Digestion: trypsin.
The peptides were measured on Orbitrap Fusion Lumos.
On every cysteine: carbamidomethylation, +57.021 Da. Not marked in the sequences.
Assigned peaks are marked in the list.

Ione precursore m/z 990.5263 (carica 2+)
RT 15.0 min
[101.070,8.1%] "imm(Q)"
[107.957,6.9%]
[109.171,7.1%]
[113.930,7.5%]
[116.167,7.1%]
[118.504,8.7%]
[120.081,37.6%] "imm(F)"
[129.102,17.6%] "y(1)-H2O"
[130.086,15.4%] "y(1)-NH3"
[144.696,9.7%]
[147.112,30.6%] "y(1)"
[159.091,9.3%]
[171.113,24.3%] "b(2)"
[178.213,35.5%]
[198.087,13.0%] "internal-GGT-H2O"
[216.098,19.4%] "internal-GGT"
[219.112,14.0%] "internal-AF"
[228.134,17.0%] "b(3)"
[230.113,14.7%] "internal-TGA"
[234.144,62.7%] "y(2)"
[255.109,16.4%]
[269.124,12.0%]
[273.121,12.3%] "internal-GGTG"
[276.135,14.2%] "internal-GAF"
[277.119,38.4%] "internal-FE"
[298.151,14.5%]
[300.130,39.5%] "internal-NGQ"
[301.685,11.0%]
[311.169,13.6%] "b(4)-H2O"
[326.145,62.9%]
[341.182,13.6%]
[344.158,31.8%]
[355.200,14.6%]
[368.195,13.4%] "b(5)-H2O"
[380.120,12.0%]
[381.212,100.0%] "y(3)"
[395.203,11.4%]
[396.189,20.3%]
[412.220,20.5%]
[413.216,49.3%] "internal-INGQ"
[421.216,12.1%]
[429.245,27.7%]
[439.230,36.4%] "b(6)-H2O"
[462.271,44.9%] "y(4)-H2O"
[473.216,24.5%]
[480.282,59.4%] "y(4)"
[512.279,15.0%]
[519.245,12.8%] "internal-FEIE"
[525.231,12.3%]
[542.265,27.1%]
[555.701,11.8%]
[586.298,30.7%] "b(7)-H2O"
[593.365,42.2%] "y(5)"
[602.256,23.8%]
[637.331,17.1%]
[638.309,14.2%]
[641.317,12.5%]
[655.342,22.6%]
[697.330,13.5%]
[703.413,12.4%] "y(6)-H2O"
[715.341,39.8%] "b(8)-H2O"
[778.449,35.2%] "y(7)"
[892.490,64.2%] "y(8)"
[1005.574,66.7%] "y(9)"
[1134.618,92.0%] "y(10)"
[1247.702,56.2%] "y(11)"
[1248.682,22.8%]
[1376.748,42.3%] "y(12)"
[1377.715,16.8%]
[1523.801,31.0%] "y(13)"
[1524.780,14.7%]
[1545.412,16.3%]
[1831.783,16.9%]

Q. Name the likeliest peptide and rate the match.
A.
1) LGGTGAFEIEINGQLVFSK: 0.99

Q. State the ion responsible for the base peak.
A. m/z 381.212 corresponds to y(3), i.e. the last 3 residues (FSK), charge 1+.

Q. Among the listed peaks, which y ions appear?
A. y1, y2, y3, y4, y5, y7, y8, y9, y10, y11, y12 and y13.

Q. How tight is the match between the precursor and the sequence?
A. +0.8 ppm, based on a calculated m/z of 990.5255.